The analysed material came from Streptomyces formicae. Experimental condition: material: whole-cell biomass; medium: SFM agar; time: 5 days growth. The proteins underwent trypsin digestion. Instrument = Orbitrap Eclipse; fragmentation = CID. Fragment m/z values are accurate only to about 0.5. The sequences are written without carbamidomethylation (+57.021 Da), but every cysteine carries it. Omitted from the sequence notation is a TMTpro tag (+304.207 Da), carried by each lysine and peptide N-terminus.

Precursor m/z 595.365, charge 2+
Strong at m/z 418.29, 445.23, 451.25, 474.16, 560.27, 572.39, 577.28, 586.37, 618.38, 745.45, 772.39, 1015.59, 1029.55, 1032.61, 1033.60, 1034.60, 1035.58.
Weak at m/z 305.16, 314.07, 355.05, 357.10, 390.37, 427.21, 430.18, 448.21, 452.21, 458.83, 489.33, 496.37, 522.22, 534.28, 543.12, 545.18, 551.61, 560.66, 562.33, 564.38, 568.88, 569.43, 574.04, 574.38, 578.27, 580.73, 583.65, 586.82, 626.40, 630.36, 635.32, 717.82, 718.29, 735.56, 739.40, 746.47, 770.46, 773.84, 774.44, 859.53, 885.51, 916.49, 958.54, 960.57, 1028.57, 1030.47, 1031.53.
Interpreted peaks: y3-NH3 at 314.07; a1 at 390.37; b1 at 418.29; y5-H2O at 427.21; y5 at 445.23; a2 at 489.33; y6 at 560.27; precursor-H2O 2+ at 586.37; b3 at 630.36; b4 at 745.45; b4 iso1 at 746.47; y8 at 772.39; a5 at 774.44; b6 at 859.53; b7 at 958.54; b8 at 1015.59
Assignment: IVLDGGVGR, 0.95
Backbone bonds with an ion: 6 of 8